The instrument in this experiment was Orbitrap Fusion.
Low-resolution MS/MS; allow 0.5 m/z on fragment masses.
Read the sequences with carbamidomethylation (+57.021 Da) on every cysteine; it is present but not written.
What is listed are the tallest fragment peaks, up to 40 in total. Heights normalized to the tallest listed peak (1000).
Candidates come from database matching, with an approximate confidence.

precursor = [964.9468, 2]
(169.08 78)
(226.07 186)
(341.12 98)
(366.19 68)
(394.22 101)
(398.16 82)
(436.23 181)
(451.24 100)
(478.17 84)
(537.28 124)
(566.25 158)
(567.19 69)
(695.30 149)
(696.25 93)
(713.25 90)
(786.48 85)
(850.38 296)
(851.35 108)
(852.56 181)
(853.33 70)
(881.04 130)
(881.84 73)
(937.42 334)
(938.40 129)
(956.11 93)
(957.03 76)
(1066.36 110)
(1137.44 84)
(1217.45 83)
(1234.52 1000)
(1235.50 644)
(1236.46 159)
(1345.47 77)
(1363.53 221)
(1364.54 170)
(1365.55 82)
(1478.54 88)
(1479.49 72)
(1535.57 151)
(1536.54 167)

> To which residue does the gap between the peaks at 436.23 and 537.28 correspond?
The gap equals 101.05 and corresponds to threonine (T), which has a residue mass of 101.05.

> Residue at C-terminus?
The residue is arginine (R).

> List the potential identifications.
{"PAGPAGDEPAESPSETPGPR(+10.01)": 0.99}

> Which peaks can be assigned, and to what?
y4 (436.23); y5 (537.28); y8 (850.38); y9 (937.42); y10 (1066.36); y11 (1137.44); y12 (1234.52); y13 (1363.53); y14 (1478.54); y15 (1535.57); y17(2+) (852.56); y18(2+) (881.04); b2 (169.08); b3 (226.07); b5 (394.22); b6 (451.24); b7 (566.25); b8 (695.30); y12-NH3 (1217.45); y13-H2O (1345.47); a5 (366.19); p-H2O(2+) (956.11); b7 13C (567.19); y8 13C (851.35); y9 13C (938.40); y12 13C (1235.50); y13 13C (1364.54); y14 13C (1479.49); y15 13C (1536.54)